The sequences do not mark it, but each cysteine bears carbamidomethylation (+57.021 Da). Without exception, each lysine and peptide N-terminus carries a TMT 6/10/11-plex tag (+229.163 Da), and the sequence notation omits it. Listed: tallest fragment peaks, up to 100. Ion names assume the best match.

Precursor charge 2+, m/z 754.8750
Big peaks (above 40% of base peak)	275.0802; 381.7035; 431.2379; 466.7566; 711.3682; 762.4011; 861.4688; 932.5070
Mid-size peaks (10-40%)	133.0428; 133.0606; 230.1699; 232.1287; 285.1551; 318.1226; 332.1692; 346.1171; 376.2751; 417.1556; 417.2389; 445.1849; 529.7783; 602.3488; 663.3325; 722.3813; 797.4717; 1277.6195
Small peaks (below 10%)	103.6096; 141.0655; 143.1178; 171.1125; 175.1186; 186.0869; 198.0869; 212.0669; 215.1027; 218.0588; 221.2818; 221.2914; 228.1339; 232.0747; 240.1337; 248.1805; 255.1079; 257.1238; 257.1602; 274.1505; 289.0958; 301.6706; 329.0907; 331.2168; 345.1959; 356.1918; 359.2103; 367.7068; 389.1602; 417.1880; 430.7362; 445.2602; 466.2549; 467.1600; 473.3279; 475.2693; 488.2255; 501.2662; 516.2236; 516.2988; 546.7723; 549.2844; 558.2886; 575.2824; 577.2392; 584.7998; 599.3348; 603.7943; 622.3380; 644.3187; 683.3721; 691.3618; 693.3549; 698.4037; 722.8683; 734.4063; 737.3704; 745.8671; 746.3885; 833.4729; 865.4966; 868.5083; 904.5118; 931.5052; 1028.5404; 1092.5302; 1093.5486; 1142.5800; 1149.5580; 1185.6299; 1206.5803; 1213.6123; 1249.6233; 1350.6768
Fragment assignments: 133.0428 (immonium C(cam)) | 133.0606 (y1+) | 186.0869 (GGA internal) | 215.1027 (y2-NH3+) | 228.1339 (GAV internal) | 230.1699 (tag ion) | 232.1287 (y2+) | 275.0802 (CGG internal) | 285.1551 (y3-H2O+) | 289.0958 (ACG internal) | 331.2168 (b1+) | 346.1171 (ACGG internal) | 445.2602 (b2+) | 516.2988 (b3+) | 577.2392 (y6+) | 599.3348 (b4-CH4SO+) | 663.3325 (b4+) | 698.4037 (b5-CH4SO+) | 722.8683 (prec-CH4SO++) | 734.4063 (a5+) | 745.8671 (prec-H2O++) | 762.4011 (b5+) | 797.4717 (b6-CH4SO+) | 833.4729 (a6+) | 861.4688 (b6+) | 868.5083 (b7-CH4SO+) | 904.5118 (a7+) | 932.5070 (b7+) | 1028.5404 (b8-CH4SO+) | 1092.5302 (b8+) | 1142.5800 (b10-CH4SO+) | 1149.5580 (b9+) | 1206.5803 (b10+) | 1213.6123 (b11-CH4SO+) | 1249.6233 (a11+) | 1277.6195 (b11+)
Leading candidate: TNAM[+15.9949]VVACGGAVN
Est. probability: 99%
Modifications: oxidation on M4
Elemental formula: C58[13C]4H106N17[15N]O21S2
Theoretical neutral mass: 1507.7326 Da
Protein: Adenylyl-sulfate reductase subunit alpha (DQK91_00230, A0A6P1ZPA3)
Position in protein: 224-236
Protein's organism: Oceanidesulfovibrio marinus
Observed mass: 1507.735 Da
Peptide ends: one end was not made by the enzyme
Order not shown by the fragments: none

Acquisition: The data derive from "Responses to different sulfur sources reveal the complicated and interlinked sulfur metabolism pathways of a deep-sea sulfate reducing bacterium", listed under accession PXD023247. The material is from Oceanidesulfovibrio marinus. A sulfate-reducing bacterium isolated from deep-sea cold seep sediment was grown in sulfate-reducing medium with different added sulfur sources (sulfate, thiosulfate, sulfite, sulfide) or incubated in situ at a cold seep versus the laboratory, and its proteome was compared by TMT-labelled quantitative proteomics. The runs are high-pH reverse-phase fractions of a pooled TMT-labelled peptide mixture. Recorded for this sample: run type: fraction series; strain: CS1; material: cells. The sample was digested using trypsin. Recorded with HCD fragmentation (instrument: Q Exactive Plus).